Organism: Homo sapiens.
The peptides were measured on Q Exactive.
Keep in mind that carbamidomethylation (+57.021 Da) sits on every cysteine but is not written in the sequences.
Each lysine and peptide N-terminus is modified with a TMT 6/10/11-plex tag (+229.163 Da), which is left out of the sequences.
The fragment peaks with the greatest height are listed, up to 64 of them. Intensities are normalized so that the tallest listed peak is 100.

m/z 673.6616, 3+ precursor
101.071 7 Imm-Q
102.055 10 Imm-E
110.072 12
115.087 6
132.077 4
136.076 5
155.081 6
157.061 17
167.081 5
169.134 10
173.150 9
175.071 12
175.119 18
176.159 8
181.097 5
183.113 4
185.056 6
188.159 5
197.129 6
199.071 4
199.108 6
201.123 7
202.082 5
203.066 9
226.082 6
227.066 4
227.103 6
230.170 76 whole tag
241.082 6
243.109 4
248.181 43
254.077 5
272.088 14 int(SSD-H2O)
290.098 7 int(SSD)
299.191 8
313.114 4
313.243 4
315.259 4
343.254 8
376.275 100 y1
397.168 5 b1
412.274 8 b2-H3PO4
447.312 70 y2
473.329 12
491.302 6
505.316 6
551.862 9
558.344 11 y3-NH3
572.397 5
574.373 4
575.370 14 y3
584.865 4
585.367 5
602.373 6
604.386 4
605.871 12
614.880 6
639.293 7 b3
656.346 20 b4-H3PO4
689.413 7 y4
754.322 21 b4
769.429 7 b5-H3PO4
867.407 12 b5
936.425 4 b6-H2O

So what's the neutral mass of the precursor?
Multiplying (m/z − 1.00728) by 3 gives a neutral mass of 2017.963 Da.

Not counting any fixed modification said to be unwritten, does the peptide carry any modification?
Yes. On the peptide: phosphorylation on S1.

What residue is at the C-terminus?
K, lysine.

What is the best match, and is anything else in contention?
{"S[Phospho]LEDISSDSSNQAK": "high"}

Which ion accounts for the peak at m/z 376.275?
m/z 376.275 is y1: the last residue (K), charge 1+.